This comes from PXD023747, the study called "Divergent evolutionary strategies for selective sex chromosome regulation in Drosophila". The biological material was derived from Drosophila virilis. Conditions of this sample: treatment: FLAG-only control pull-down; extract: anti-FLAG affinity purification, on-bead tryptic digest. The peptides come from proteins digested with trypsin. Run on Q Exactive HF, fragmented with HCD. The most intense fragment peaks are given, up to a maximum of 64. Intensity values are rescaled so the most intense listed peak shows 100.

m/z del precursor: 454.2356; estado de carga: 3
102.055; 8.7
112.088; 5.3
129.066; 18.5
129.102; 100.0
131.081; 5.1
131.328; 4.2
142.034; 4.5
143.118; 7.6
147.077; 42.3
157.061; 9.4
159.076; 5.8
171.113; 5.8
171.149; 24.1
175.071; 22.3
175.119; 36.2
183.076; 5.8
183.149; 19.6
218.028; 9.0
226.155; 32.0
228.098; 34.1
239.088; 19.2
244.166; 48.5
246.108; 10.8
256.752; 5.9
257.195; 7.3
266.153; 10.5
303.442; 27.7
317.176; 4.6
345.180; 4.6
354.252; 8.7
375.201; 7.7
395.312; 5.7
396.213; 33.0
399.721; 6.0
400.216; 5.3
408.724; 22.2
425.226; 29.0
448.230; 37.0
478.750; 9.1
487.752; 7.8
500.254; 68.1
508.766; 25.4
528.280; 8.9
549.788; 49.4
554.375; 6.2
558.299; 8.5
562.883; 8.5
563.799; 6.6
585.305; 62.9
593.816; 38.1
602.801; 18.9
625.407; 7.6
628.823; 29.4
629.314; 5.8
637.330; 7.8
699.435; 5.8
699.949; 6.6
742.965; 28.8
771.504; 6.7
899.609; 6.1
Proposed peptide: SSAVAERERAER - 0.99
Precursor error: -0.4 ppm | Share of listed intensity explained: 57% | Bonds covered: 8 of 11 | From protein: SANT domain-containing protein (Dvir\GJ16605, A0A0Q9W733) | Location: 876-887 | Species: Drosophila virilis | Residues the ladder does not order: A5-E6, R7-E8, A10-E11
Peak identities: 102.055 (immonium E), 112.088 (immonium R-17), 131.081 (int(SA-28)), 143.118 (int(AV-28)), 147.077 (a2), 157.061 (b2-18), 159.076 (int(SA)), 171.113 (int(AV)), 175.071 (b2), 175.119 (y1), 228.098 (b3-18), 246.108 (b3), 266.153 (y4^2), 345.180 (b4), 375.201 (y3), 396.213 (y10^3), 399.721 (y6-18^2), 400.216 (y6-17^2), 408.724 (y6^2), 425.226 (y11^3), 448.230 (p-18^3), 500.254 (y8-17^2), 508.766 (y8^2), 549.788 (y9-17^2), 558.299 (y9^2), 585.305 (y10-17^2), 593.816 (y10^2), 628.823 (y11-17^2), 637.330 (y11^2)